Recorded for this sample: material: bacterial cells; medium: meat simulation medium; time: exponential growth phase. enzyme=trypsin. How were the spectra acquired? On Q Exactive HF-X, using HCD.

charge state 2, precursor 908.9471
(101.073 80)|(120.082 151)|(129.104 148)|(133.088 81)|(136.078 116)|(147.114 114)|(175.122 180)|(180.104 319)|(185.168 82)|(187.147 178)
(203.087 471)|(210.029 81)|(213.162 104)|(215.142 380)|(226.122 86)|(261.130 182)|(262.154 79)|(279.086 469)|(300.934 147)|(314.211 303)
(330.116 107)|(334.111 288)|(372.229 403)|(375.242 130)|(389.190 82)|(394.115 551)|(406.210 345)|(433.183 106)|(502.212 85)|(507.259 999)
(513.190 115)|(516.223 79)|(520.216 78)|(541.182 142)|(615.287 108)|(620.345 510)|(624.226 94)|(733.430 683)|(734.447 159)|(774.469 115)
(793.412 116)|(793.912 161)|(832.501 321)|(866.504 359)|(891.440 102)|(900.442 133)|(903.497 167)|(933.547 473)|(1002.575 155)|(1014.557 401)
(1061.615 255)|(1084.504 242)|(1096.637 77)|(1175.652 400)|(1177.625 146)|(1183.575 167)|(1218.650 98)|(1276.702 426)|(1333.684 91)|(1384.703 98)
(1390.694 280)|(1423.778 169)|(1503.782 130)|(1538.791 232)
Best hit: M[Oxidation]MDFTNQTVLITGSSR (uncertain); else MM[Oxidation]DFTNQTVLITGSSR (uncertain)
Labelled peaks, taking the likeliest candidate:
507.259,y5
733.430,y7
394.115,b3
620.345,y6
933.547,y9
279.086,b2
1276.702,y12
1175.652,y11
215.142,internal IT
406.210,y4
832.501,y8
314.211,internal TVL
1061.615,y10
1538.791,y14
175.122,y1
187.147,internal IT-CO
1423.778,y13
120.082,Imm-F
541.182,b4
513.190,a4
330.116,b3-CH4SO
213.162,internal VL
624.226,b5-H2O
185.168,internal VL-CO
101.073,Imm-Q
262.154,y2